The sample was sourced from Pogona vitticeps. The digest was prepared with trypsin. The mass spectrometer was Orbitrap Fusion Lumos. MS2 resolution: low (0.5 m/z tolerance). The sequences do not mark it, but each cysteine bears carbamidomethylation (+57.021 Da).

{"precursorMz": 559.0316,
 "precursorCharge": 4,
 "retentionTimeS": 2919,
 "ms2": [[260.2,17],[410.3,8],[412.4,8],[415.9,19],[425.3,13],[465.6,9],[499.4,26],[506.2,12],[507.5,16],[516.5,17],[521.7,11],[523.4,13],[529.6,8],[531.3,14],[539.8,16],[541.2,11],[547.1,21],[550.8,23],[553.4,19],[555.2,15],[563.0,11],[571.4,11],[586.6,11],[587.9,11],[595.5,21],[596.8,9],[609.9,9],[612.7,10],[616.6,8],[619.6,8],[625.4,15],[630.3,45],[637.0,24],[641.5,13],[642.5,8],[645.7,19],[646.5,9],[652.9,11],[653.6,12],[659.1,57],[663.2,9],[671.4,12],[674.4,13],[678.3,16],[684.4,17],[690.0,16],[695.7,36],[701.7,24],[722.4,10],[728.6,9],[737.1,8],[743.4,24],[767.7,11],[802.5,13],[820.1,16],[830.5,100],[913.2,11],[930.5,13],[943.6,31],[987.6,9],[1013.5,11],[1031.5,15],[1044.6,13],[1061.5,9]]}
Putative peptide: MQSSLRTEQQTISLMSHQK
Estimated probability: 0.99
Mods: none | Mass error: -0.8 ppm | Share of listed intensity explained: 38% | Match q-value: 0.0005 | Protein: Ankyrin-3 isoform X1 (ANK3, A0ABM5G0R0) | Residues: 4264-4282 | Taxon: Pogona vitticeps | Order taken from the database: M1-Q2, S3-Q9, H17-K19
Ions assigned: 412.4 -> y3+; 499.4 -> y4+; 630.3 -> y5+; 743.4 -> y6+; 830.5 -> y7+; 415.9 -> y7++; 943.6 -> y8+; 1044.6 -> y9+; 987.6 -> y17++; 659.1 -> y17+++; 260.2 -> b2+; 1061.5 -> b9+; 531.3 -> b9++; 595.5 -> b10++; 802.5 -> b14++